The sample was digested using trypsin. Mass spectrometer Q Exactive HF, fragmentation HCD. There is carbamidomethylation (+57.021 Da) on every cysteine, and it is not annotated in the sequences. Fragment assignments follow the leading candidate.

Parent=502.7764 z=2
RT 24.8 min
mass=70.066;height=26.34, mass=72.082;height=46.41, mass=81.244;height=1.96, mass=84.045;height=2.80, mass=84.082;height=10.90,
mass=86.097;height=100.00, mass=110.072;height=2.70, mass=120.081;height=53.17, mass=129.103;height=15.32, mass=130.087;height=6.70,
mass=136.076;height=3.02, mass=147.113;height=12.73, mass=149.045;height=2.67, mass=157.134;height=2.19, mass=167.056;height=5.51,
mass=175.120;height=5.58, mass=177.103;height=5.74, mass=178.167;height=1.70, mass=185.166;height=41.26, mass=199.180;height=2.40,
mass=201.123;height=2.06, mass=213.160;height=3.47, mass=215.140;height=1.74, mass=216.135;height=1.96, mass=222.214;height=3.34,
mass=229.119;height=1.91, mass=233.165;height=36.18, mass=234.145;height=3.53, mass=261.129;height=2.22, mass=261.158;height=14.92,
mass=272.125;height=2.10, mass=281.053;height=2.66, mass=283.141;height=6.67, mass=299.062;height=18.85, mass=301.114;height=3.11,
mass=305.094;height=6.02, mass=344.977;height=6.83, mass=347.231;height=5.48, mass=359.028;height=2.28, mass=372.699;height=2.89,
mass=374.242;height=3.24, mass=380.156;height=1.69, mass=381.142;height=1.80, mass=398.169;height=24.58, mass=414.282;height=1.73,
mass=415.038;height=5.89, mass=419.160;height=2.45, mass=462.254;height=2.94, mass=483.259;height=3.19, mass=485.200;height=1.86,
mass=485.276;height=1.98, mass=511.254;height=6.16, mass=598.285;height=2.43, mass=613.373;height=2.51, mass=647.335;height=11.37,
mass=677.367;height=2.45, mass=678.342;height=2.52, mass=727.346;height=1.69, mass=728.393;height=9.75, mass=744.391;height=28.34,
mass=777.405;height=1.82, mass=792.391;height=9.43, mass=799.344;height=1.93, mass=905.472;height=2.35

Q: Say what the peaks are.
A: 147.113 y1 | 234.145 y2 | 347.231 y3 | 462.254 y4 | 647.335 y6 | 744.391 y7 | 372.699 y7^2 | 261.158 b2 | 129.103 y1-H2O | 130.087 y1-NH3 | 216.135 y2-H2O | 233.165 a2 | 201.123 int(IS) | 229.119 int(DI) | 283.141 int(PGQ) | 301.114 int(GQD) | 398.169 int(PGQD) | 511.254 int(PGQDI) | 598.285 int(PGQDIS) | 70.066 imm P | 84.045 imm Q-NH3 | 84.082 imm K-NH3 | 86.097 imm L/I | 120.081 imm F

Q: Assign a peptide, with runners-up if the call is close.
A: IFPGQDISK
Reliability: probable, 85%
Further peaks fit a co-eluting peptide: VLDGVM[Oxidation]LNK (2+, m/z 502.78): 213.160 b2 | 374.242 y3 | 677.367 y6 | 792.391 y7 | 905.472 y8